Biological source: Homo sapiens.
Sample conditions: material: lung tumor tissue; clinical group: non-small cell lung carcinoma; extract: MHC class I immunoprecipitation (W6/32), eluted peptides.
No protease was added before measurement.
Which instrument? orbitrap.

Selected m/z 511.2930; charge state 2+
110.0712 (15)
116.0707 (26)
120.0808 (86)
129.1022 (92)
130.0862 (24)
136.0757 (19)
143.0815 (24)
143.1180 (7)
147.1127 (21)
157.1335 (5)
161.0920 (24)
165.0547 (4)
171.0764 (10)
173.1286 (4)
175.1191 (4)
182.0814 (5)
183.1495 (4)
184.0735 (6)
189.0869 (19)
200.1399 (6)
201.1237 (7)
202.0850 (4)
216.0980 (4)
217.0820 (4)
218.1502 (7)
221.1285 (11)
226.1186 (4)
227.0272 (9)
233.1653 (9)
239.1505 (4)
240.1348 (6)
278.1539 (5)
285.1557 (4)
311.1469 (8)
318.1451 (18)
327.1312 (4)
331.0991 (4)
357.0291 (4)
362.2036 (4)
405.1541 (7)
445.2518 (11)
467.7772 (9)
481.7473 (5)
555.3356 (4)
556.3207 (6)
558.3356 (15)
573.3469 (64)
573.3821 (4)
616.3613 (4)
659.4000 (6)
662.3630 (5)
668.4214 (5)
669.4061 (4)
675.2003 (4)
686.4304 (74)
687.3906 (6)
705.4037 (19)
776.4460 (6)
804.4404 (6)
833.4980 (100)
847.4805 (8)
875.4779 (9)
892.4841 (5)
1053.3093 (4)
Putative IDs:
- STFIGRAAAK (firm)
Monoisotopic mass: 1020.5716 Da
Error: -0.2 ppm
Protein: Nucleolar protein 56 (NOP56, O00567)
Residues: 354-363
Precursor neutral mass: 1020.571 Da
Peaks accounted for:
110.0712 (15) = n/a
116.0707 (26) = n/a
120.0808 (86) = imm(F)
129.1022 (92) = y1-H2O
130.0862 (24) = y1-NH3
136.0757 (19) = n/a
143.0815 (24) = int. AA
143.1180 (7) = n/a
147.1127 (21) = y1
157.1335 (5) = n/a
161.0920 (24) = a2
165.0547 (4) = n/a
171.0764 (10) = b2-H2O
173.1286 (4) = n/a
175.1191 (4) = n/a
182.0814 (5) = n/a
183.1495 (4) = n/a
184.0735 (6) = n/a
189.0869 (19) = b2
200.1399 (6) = y2-H2O
201.1237 (7) = y2-NH3
202.0850 (4) = n/a
216.0980 (4) = n/a
217.0820 (4) = n/a
218.1502 (7) = y2
221.1285 (11) = n/a
226.1186 (4) = n/a
227.0272 (9) = n/a
233.1653 (9) = n/a
239.1505 (4) = n/a
240.1348 (6) = n/a
278.1539 (5) = n/a
285.1557 (4) = n/a
311.1469 (8) = n/a
318.1451 (18) = b3-H2O
327.1312 (4) = n/a
331.0991 (4) = n/a
357.0291 (4) = n/a
362.2036 (4) = n/a
405.1541 (7) = n/a
445.2518 (11) = n/a
467.7772 (9) = y9 2+
481.7473 (5) = n/a
555.3356 (4) = n/a
556.3207 (6) = y6-NH3
558.3356 (15) = n/a
573.3469 (64) = y6
573.3821 (4) = n/a
616.3613 (4) = n/a
659.4000 (6) = n/a
662.3630 (5) = b6
668.4214 (5) = n/a
669.4061 (4) = y7-NH3
675.2003 (4) = n/a
686.4304 (74) = y7
687.3906 (6) = n/a
705.4037 (19) = n/a
776.4460 (6) = a8
804.4404 (6) = b8
833.4980 (100) = y8
847.4805 (8) = a9
875.4779 (9) = b9
892.4841 (5) = n/a
1053.3093 (4) = n/a